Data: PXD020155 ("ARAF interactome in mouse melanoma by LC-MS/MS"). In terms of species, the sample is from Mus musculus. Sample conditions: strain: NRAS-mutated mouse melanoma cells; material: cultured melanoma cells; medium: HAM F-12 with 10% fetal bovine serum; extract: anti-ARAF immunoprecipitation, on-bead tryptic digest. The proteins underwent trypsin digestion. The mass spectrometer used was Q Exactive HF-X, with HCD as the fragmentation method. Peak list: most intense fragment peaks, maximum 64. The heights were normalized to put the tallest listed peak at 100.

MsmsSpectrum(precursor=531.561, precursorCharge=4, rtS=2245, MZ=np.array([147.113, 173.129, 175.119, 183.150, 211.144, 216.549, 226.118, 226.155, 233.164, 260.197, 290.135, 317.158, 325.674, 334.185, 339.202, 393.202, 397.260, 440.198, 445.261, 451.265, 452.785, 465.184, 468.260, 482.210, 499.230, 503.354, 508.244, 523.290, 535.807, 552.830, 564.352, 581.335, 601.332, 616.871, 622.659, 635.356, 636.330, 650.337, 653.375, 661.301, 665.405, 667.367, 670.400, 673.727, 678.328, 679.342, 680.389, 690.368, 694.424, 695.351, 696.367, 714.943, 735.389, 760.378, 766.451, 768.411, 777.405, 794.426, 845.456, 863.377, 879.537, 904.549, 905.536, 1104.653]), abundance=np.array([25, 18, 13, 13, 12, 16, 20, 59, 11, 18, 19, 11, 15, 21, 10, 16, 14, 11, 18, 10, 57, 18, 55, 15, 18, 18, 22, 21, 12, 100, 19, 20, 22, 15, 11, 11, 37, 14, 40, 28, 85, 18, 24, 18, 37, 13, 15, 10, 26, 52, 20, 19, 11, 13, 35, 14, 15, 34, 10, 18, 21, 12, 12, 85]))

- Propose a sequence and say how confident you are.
  NGNRGPVVPKPQLLQQHIK, almost certain, 99%

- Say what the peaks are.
  y9++	552.830
y9+	1104.653
y11++	665.405
int PK	226.155
b7+	695.351
y5+	653.375
b7-NH3+	678.328
y6+	766.451
b8+	794.426
y1+	147.113
y18+++	670.400
y7+	879.537
int PQ	226.118
int PKPQL	564.352
y12++	714.943
b6-NH3++	290.135
b5+	499.230
y2+	260.197
a7+	667.367
y10++	616.871
b5-NH3+	482.210
b8-NH3+	777.405
y3+	397.260
int PQL	339.202
int PKPQ	451.265

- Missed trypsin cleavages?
  Yes, 1; the enzyme did not cut after R4.

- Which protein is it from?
  Selenocysteine insertion sequence-binding protein 2-like (Secisbp2l, Q6A098), residues 167 to 185.

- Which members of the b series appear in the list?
  b5, b7 and b8.